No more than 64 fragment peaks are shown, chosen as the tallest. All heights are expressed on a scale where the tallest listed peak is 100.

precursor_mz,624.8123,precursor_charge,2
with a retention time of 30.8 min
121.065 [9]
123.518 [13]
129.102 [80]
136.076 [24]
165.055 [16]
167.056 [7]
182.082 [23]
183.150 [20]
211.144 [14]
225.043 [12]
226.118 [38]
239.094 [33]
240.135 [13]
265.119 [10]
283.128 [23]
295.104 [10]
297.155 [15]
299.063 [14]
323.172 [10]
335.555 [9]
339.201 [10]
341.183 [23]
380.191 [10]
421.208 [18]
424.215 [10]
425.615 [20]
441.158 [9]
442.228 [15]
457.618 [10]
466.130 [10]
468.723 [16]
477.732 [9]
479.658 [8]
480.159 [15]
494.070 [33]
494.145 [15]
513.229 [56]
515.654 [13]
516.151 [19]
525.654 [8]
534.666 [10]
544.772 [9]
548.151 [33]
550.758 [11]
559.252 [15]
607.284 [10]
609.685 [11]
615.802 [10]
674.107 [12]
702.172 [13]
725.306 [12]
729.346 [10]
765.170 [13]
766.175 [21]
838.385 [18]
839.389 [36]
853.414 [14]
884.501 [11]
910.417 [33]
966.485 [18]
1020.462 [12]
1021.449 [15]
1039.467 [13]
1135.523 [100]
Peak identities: 136.076 -> Imm-Y, 182.082 -> y1, 183.150 -> a2, 211.144 -> b2, 265.119 -> y2-H2O, 283.128 -> y2, 297.155 -> int PQA, 339.201 -> b3, 341.183 -> int PDK, 442.228 -> int PDKT, 513.229 -> int PQATD, 559.252 -> y10-H2O 2+, 615.802 -> parent-H2O 2+, 838.385 -> b8, 839.389 -> y7, 910.417 -> y8, 966.485 -> b9, 1020.462 -> y9-H2O, 1021.449 -> y9-NH3, 1135.523 -> y10
Ranked matches:
- IPQATDPDKTY [almost certain]
Modified residues: none
Monoisotopic mass: 1247.6034 Da
Error: +5.3 ppm
Share of listed intensity explained: 42%
Bonds covered: 7 of 10

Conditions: The origin of the sample is Homo sapiens. Recorded for this sample: strain: C1R.B*35:01; material: B-lymphoblastoid cells; genotype: transfected with HLA-B*35:01; treatment: uninfected; extract: HLA class I peptides immunopurified with W6/32 antibody; fraction: pool 8. These are peptides measured without any protease digest. Instrument used: Q Exactive.